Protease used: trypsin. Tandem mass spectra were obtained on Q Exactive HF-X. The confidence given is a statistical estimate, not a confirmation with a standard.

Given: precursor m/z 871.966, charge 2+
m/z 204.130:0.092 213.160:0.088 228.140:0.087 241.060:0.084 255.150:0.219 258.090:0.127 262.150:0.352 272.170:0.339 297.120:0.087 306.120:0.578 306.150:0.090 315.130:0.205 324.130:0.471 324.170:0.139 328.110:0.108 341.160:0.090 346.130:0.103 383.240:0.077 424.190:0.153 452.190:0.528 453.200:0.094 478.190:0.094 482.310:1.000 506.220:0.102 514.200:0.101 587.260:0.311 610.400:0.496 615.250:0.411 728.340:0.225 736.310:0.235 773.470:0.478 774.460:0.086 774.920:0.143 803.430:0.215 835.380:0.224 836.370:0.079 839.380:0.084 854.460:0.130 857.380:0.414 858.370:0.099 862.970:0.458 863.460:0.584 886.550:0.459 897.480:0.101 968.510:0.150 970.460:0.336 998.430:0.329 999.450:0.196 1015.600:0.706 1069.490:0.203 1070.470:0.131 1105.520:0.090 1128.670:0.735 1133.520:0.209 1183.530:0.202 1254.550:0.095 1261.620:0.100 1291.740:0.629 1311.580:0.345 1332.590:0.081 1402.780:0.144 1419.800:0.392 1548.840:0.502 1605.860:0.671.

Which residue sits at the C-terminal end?
R, arginine.

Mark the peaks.
y2-NH3 at 255.150, y2 at 272.170, GEQ-H2O internal at 297.120, b3-H2O at 306.120, GEQ internal at 315.130, b3 at 324.130, a4 at 424.190, b4 at 452.190, GEQY internal at 478.190, y4 at 482.310, a5 at 587.260, y5 at 610.400, b5 at 615.250, b6 at 728.340, y6 at 773.470, y12²⁺ at 774.920, y13²⁺ at 803.430, b7-H2O at 839.380, b7 at 857.380, precursor-H2O²⁺ at 862.970, precursor-NH3²⁺ at 863.460, y7 at 886.550, b8 at 970.460, y8 at 1015.600, y9 at 1128.670, b9 at 1133.520, b10 at 1261.620, y10 at 1291.740, y11-NH3 at 1402.780, y11 at 1419.800, y12 at 1548.840, y13 at 1605.860

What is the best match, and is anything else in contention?
HGEQYLELYKPLPR (99%)

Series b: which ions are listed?
b3, b4, b5, b6, b7, b8, b9 and b10.